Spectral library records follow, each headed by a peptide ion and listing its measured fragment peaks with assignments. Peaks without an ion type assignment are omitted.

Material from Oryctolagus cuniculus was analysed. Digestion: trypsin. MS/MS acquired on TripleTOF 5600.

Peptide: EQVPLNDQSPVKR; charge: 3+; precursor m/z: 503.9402
BEGIN PEAKS
943.496=100 y8
714.426=55 y6
499.336=53 y4
240.099=53 b2-H2O
1056.580=49 y9
586.368=44 y5
183.150=38 internal PL-CO
829.453=37 y7
1153.633=35 y10
258.110=33 b2
926.471=21 y8-NH3
697.400=19 y6-NH3
440.215=17 internal PLND
175.120=17 y1
211.145=15 internal PL
241.085=13 b2-NH3
325.189=12 internal QVP
482.308=11 y4-NH3
286.189=11 y2-NH3
1039.554=10 y9-NH3
102.056=9 a1
303.215=8 y2
1252.700=7 y11
402.282=6 y3
230.077=5 internal ND
343.161=5 internal LND
696.413=5 y6-H2O
812.429=5 y7-NH3
169.135=5 internal VP-CO
339.166=5 b3-H2O
197.130=5 internal VP
358.137=4 internal NDQ
349.205=4 y6-NH3 2+
925.484=4 y8-H2O
250.172=4 y4 2+
228.135=3 internal QV
357.177=3 b3
811.441=3 y7-H2O
230.115=3 a2
445.166=3 internal NDQS
244.094=3 internal DQ
200.141=3 internal QV-CO
412.255=2 internal SPVK
228.172=2 internal VK
348.712=2 y6-H2O 2+
284.162=2 internal SPV
568.806=2 y10-NH3 2+
167.082=2 internal SP-H2O
101.072=2 Imm-Q
202.082=2 internal ND-CO
185.093=2 internal SP
END PEAKS
How sure: 99%